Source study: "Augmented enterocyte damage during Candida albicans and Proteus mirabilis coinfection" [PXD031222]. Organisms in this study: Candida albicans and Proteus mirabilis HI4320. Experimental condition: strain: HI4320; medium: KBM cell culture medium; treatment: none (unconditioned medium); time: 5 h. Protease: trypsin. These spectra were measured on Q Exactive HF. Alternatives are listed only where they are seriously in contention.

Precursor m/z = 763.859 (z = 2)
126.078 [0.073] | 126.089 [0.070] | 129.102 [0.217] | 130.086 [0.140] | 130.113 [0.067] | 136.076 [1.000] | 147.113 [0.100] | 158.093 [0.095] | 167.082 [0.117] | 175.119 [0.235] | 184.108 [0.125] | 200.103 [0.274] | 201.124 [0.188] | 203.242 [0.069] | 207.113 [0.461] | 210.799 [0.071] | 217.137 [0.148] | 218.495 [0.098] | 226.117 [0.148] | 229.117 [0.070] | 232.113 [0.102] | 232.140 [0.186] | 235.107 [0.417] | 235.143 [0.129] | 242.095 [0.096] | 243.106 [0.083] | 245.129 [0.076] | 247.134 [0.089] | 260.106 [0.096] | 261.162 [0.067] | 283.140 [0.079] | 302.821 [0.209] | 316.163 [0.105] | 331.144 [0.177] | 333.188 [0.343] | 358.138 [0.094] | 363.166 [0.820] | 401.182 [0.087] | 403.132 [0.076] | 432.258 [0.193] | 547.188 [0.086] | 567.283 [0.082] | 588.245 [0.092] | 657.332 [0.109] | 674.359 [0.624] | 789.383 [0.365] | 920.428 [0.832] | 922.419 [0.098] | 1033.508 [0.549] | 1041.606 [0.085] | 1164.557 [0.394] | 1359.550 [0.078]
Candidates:
- YAQMIMDNQVTGR, almost certain, 99%
Calculated monoisotopic mass: 1525.7017 Da
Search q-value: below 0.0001
Source protein: Possible zinc-binding dehydrogenase (PMI3630, B4EX29)
Taxon: Proteus mirabilis
Fragment assignments:
- imm. Y, 136.076
- y1-NH3, 158.093
- y1, 175.119
- int. AQ, 200.103
- int. VT, 201.124
- a2, 207.113
- int. QM-CO, 232.113
- y2, 232.140
- b2, 235.107
- int. NQ, 243.106
- int. QM, 260.106
- y3-NH3, 316.163
- int. AQM, 331.144
- y3, 333.188
- int. DNQ, 358.138
- b3, 363.166
- y4, 432.258
- y6-NH3, 657.332
- y6, 674.359
- y7, 789.383
- y8, 920.428
- y9, 1033.508
- y10, 1164.557